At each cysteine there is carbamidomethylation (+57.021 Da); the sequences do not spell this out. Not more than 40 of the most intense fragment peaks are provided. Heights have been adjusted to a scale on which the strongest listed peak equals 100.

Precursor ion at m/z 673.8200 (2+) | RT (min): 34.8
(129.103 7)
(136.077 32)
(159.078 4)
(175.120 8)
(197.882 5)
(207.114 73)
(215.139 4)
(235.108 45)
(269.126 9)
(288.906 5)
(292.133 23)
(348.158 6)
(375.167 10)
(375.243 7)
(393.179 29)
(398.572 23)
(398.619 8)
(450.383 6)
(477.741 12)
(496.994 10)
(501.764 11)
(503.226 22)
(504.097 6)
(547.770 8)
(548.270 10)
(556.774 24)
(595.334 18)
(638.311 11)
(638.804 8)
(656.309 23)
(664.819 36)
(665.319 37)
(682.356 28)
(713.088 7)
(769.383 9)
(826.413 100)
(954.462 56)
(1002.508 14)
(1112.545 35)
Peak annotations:
- y_1 +R, 175.120
- y_3 +SL, 375.243
- y_5 +GY, 595.334
- y_6 +S, 682.356
- y_7 +S, 769.383
- y_8 +G, 826.413
- y_9 +Q, 954.462
- y_9^2, 477.741
- y_11 +GT, 1112.545
- y_11^2, 556.774
- y_12^2 +Y, 638.311
- b_2 +AY, 235.108
- b_3 +G, 292.133
- b_4 +T, 393.179
- y_11-H2O^2, 547.770
- y_11-NH3^2, 548.270
- b_4-H2O, 375.167
- b_5-H2O, 503.226
- a_2, 207.114
- precursor-H2O^2, 664.819
- precursor-NH3^2, 665.319
- internal-GT, 159.078
- imm. Y, 136.077
Candidate: AYGTQGSSGYSLR (good)
Modified residues: none
Elemental formula: C57H87N17O21
Monoisotopic mass: 1345.6262 Da
Residues the ladder does not order: G9-Y10, S11-L12

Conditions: Taxon: Homo sapiens. The peptide ions were fragmented by HCD.